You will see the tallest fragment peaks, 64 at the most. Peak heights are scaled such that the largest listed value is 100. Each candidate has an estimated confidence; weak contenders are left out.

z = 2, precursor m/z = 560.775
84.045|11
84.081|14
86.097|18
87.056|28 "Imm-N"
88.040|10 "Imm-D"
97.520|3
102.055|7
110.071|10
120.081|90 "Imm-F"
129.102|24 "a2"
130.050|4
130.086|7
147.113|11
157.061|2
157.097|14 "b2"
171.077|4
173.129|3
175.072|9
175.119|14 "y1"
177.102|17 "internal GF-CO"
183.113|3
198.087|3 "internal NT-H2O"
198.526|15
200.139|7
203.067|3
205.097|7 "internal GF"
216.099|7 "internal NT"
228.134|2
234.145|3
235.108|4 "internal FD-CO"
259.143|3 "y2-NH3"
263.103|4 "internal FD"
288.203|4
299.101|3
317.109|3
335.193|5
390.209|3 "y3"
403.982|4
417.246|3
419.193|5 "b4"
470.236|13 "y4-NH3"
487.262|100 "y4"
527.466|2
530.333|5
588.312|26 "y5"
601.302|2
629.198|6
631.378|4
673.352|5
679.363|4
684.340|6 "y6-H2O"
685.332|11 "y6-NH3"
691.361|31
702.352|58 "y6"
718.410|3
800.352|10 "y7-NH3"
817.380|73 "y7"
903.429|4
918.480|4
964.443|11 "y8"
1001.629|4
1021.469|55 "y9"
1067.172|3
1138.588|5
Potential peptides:
#1 VGFDNTPNTR	99%
Formula: C47H73N15O17
Calculated monoisotopic mass: 1119.5309 Da
Explained intensity: 71%
Bonds covered: 8 of 9
Residues the ladder does not order: N8-T9

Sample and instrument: The sample is from Schistosoma mansoni. Sample details: material: esophageal fragment; time: adult, 45 days after mouse infection. The peptides come from proteins digested with trypsin.